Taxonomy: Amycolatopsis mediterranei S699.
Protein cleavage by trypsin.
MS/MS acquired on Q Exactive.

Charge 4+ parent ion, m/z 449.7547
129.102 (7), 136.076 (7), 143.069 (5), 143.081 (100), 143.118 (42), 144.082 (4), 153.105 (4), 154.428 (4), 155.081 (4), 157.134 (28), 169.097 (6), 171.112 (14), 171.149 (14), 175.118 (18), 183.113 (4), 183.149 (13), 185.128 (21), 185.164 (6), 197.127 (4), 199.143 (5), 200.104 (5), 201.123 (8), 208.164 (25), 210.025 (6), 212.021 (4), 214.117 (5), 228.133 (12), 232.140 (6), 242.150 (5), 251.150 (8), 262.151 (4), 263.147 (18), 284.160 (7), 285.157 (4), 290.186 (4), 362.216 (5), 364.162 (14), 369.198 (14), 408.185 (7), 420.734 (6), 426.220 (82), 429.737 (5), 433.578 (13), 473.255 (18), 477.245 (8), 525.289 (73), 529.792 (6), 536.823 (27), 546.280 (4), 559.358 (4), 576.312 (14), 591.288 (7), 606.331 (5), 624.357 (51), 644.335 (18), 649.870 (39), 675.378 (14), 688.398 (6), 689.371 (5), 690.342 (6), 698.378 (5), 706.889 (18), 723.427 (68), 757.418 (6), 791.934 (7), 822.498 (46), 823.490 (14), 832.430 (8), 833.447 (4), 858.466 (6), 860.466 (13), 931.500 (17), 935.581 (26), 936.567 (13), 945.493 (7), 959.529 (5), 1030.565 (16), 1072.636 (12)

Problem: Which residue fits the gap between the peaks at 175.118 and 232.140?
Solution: Subtraction gives 57.022, which matches the residue mass of glycine (G) (57.021).

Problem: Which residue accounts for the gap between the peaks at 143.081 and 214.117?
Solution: They sit 71.036 apart, and that matches alanine (A) (residue mass 71.037).

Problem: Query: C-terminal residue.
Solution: Arginine (R).

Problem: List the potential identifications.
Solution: AAAGLNPEHLVVVVGHGR (almost certain, 99%)

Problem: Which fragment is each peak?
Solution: 143.08 (b2+); 143.12 (internal GL-CO); 171.11 (internal GL); 171.15 (internal VV-CO); 175.12 (y1+); 199.14 (internal VV); 200.10 (internal AAG); 214.12 (b3+); 228.13 (internal LN); 232.14 (y2+); 242.15 (internal AGL); 251.15 (internal HL); 263.15 (y5++); 285.16 (internal GLN); 362.22 (y7++); 364.16 (internal PEH); 369.20 (y3+); 426.22 (y4+); 433.58 (y12+++); 477.25 (internal PEHL); 525.29 (y5+); 536.82 (y10++); 576.31 (internal PEHLV); 624.36 (y6+); 649.87 (y12++); 675.38 (internal PEHLVV); 698.38 (y13-NH3++); 706.89 (y13++); 723.43 (y7+); 822.50 (y8+); 935.58 (y9+); 1072.64 (y10+)

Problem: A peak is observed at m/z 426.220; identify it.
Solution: Identity of m/z 426.220: y4+ - the last 4 residues (GHGR), charge 1+.

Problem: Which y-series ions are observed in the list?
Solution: y1, y2, y3, y4, y5, y6, y7, y8, y9, y10, y12 and y13.